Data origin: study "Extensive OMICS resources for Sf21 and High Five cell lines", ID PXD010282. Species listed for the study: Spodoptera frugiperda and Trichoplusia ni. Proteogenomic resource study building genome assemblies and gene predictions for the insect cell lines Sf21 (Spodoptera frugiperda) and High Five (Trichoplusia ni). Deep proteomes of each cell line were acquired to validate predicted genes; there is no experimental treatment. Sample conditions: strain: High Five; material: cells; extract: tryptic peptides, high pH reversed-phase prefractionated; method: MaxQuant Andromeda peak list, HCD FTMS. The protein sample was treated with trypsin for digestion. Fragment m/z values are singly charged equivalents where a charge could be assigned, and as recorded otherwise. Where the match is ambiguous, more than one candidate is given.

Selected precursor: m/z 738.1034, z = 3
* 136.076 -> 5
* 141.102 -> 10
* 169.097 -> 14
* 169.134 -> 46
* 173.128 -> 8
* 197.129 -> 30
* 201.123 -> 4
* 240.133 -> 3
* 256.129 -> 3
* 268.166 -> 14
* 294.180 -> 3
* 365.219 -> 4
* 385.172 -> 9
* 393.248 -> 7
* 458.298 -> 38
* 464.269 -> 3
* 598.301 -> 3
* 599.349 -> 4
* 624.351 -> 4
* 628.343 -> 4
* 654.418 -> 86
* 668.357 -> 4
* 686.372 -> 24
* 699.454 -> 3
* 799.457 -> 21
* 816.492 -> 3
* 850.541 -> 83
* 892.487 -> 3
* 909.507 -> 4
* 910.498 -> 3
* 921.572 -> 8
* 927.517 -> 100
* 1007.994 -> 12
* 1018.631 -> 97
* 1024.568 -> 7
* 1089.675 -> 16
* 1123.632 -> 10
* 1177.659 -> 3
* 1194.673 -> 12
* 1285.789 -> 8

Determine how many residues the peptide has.
A total of 21 residues.

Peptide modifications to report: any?
No, none to report.

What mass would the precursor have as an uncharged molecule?
2211.288 Da, which is the difference m/z − 1.00728 multiplied by 3.

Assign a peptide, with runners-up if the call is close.
KLDELSIQPVAPAPVPVPTIK (99%)

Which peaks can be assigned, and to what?
int AP-CO: 141.102
int AP: 169.097
int PV-CO: 169.134
int LS-CO: 173.128
int PV: 197.129
int LS: 201.123
int APA: 240.133
int PVA: 268.166
int PVP: 294.180
int PVAP: 365.219
int PVPV: 393.248
y4: 458.298
y6: 654.418
b6-H2O: 668.357
b6: 686.372
b7: 799.457
y8: 850.541
b8-H2O: 909.507
y9: 921.572
b8: 927.517
y10: 1018.631
b9: 1024.568
y11: 1089.675
b10: 1123.632
b11: 1194.673
y13: 1285.789

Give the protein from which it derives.
Condensin complex subunit 3 (LOC113502750, A0A7E5WHQ5, Trichoplusia ni), residues 538 to 558.